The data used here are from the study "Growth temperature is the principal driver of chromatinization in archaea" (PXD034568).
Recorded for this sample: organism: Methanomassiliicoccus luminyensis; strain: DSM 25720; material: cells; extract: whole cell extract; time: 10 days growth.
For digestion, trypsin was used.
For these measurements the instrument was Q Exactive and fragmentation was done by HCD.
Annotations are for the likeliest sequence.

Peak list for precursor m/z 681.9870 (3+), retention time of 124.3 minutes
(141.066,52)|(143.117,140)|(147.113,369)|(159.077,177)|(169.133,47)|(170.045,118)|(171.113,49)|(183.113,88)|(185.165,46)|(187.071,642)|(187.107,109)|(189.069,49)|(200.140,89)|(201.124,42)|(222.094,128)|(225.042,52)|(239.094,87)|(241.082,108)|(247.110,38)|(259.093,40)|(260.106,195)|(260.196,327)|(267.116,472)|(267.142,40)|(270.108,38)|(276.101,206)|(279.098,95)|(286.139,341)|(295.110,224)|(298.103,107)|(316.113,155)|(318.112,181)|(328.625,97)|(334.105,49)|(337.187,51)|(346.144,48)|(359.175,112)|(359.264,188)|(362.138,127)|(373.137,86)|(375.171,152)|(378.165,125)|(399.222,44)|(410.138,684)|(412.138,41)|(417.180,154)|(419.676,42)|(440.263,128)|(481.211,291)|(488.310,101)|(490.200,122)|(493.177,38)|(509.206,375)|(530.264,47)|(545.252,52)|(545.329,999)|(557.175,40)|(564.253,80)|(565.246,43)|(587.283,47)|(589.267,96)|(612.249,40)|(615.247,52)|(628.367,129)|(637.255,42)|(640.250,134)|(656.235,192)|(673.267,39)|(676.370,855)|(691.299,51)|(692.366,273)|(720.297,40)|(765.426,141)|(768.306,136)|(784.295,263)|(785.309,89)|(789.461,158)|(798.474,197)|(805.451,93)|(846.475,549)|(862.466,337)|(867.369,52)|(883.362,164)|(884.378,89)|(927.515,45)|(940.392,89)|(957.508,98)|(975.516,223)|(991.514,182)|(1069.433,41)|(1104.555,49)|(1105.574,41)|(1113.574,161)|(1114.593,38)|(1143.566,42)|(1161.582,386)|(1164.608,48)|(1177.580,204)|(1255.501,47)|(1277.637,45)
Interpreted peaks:
y1 147.113
y2 260.196
y3 359.264
y4 488.310
y5 545.329
y6 676.370
y7 789.461
y8 846.475
y9 975.516
y10 1104.555
y11 1161.582
b2 295.110
b3 410.138
b4 509.206
b5 656.235
b6 784.295
b7 883.362
b8 940.392
b9 1069.433
b11 1255.501
y9-H2O 957.508
y11-H2O 1143.566
b6-CH4SO 720.297
a2 267.116
a4 481.211
int. GL-CO 143.117
int. GE-CO 159.077
int. GL 171.113
int. GE 187.071
int. MG 189.069
int. EE-H2O 241.082
int. VM(ox) 247.110
int. EE 259.093
int. M(ox)Q 276.101
int. YD 279.098
int. VGE 286.139
int. GEE-H2O 298.103
int. GEE 316.113
int. MGE 318.112
int. GLMG 359.175
int. DVM(ox) 362.138
int. GEEG 373.137
int. VM(ox)Q 375.171
int. YDV 378.165
int. GEVI 399.222
int. MGEV 417.180
Proposed sequence: MYDVM(ox)QVGEEGLMGEVIK
P(correct): 0.99
Theoretical neutral mass: 2042.9363 Da; Error: +1.4 ppm; Matched intensity: 68%; Measured neutral mass: 2042.939 Da